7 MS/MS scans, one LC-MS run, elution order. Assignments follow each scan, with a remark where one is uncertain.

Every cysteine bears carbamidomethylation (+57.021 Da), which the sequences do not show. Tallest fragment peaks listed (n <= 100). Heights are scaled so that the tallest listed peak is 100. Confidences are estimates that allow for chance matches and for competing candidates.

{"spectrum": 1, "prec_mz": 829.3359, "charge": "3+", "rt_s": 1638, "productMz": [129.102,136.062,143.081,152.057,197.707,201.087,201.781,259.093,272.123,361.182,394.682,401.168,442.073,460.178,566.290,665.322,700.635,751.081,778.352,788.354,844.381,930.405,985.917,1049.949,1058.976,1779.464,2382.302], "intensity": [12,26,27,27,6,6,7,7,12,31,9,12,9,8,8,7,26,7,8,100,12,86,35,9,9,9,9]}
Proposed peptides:
1) AAEEQGDDQDS[Phospho]EKSKPAGSDGER - more likely than not, 75%
2) AAEEQGDDQDSEKS[Phospho]KPAGSDGER - less likely, 10%
The doubt is over which residue is modified.
Peak labels, assuming the first: 143.081 -> b2+, 201.087 -> AE internal, 259.093 -> EE internal, 272.123 -> b3+, 361.182 -> y3+, 394.682 -> y8++, 401.168 -> b4+, 566.290 -> y11++, 665.322 -> y13-H3PO4++, 788.354 -> y8+, 844.381 -> y16-H3PO4++, 930.405 -> y18-H3PO4++

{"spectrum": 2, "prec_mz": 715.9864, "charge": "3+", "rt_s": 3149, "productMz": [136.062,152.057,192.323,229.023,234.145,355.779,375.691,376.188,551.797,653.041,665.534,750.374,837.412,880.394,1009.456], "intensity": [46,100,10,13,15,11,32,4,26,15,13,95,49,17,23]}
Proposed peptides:
1) KASLQS[Phospho]GQEGAGDSPGSQFSK - about even, 50%
2) KAS[Phospho]LQSGQEGAGDSPGSQFSK - less likely, 35%
The doubt is over which residue is modified.
Peak labels, assuming the first: 234.145 -> y2+, 375.691 -> y7++, 750.374 -> y7+, 837.412 -> y8+, 880.394 -> b8+, 1009.456 -> y10+

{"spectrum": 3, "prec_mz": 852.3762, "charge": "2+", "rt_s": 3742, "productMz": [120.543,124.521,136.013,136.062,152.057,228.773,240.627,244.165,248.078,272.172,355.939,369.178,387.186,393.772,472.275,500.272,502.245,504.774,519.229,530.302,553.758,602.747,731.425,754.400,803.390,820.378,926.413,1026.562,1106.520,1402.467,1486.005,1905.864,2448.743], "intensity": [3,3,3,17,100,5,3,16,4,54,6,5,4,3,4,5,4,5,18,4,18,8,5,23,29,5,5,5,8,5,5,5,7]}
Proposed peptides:
1) ISEGLPT[Phospho]PTKM[Oxidation]T[Phospho]PR - highly likely, 90%
Peak labels: 272.172 -> y2+, 369.178 -> b4-H2O+, 387.186 -> b4+, 472.275 -> a5+, 500.272 -> b5+, 502.245 -> y4-H3PO4+, 553.758 -> y9-H3PO4++, 602.747 -> y9++, 803.390 -> precursor-H3PO4++, 820.378 -> precursor-CH4SO++, 926.413 -> y7+

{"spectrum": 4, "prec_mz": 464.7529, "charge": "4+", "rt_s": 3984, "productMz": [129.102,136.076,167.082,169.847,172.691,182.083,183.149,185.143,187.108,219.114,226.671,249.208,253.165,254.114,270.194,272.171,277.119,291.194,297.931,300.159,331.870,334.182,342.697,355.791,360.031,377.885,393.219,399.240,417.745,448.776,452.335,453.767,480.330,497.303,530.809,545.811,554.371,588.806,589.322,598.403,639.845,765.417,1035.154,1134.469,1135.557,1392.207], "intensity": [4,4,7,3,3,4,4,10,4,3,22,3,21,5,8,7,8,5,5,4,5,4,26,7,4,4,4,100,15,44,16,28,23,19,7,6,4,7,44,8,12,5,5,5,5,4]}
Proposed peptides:
1) LREARAPASVLPAAT[Phospho]PR - about even, 40%
2) LREARAPAS[Phospho]VLPAATPR - less likely, 20%
The doubt is over which residue is modified.
Peak labels, assuming the first: 253.165 -> b2-NH3+, 270.194 -> b2+, 272.171 -> y2+, 399.240 -> b3+

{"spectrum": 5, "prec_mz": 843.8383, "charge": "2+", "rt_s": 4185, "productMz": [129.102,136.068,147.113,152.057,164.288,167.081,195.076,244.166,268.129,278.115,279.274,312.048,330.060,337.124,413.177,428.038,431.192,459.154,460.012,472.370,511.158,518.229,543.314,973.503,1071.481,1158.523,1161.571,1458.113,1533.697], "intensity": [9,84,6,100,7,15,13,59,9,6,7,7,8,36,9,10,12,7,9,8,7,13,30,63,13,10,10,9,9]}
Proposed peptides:
1) YS[Phospho]PTSPTYS[Phospho]PTTPK - more likely than not, 80%
2) YS[Phospho]PTSPT[Phospho]YSPTTPK - less likely, 5%
The doubt is over which residue is modified.
Peak labels, assuming the first: 129.102 -> y1-H2O+, 147.113 -> y1+, 244.166 -> y2+, 431.192 -> b4-H3PO4+, 511.158 -> b4-H2O+, 518.229 -> b5-H3PO4+, 543.314 -> y5+, 973.503 -> y9-H3PO4+, 1071.481 -> y9+, 1158.523 -> y10+, 1161.571 -> y11-H3PO4+

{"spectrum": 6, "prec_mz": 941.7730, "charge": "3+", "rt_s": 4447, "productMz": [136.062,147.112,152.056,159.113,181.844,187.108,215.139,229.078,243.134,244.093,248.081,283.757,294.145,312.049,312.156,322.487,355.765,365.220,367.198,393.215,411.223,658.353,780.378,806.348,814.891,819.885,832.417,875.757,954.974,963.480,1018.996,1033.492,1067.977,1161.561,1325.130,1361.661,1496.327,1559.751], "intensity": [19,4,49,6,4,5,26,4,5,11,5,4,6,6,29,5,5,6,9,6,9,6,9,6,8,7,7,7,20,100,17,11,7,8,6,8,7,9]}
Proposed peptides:
1) ELSVQDQPSLS[Phospho]PTSLQNSSSHTTTAK - highly likely, 85%
2) ELSVQDQPS[Phospho]LSPTSLQNSSSHTTTAK - less likely, 5%
The doubt is over which residue is modified.
Peak labels, assuming the first: 147.112 -> y1+, 159.113 -> SV-CO internal, 187.108 -> SV internal, 215.139 -> a2+, 243.134 -> b2+, 244.093 -> QD internal, 312.156 -> b3-H2O+, 411.223 -> b4-H2O+, 658.353 -> y6+, 780.378 -> y15++, 814.891 -> y16-H3PO4++, 832.417 -> y8+, 963.480 -> y19-H3PO4++, 1033.492 -> y10+, 1067.977 -> y20-NH3++, 1161.561 -> y11+, 1361.661 -> y13+, 1559.751 -> y15+

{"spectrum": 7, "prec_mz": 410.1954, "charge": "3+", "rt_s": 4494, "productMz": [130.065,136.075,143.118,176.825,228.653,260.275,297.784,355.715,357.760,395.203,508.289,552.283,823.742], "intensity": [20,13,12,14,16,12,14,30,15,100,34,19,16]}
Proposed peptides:
1) SLS[Phospho]PGGAALGYR - more likely than not, 70%
2) S[Phospho]LSPGGAALGYR - less likely, 15%
The doubt is over which residue is modified.
Peak labels, assuming the first: 136.075 -> imm. Y, 395.203 -> y3+, 508.289 -> y4+, 552.283 -> b7-H3PO4+

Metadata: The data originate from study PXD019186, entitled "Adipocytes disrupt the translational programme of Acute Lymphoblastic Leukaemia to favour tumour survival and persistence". Derived from Homo sapiens. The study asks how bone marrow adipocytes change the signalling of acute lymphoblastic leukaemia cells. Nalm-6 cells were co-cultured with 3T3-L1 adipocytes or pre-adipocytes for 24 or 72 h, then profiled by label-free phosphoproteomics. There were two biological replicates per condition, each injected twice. Recorded for this sample: strain: Nalm-6; material: leukaemia cells isolated from co-culture; health: acute lymphoblastic leukaemia; medium: RPMI 1640 with 10% FBS; extract: phosphopeptides (TiO2 enrichment). Digest: trypsin. The peptides were measured on Q Exactive.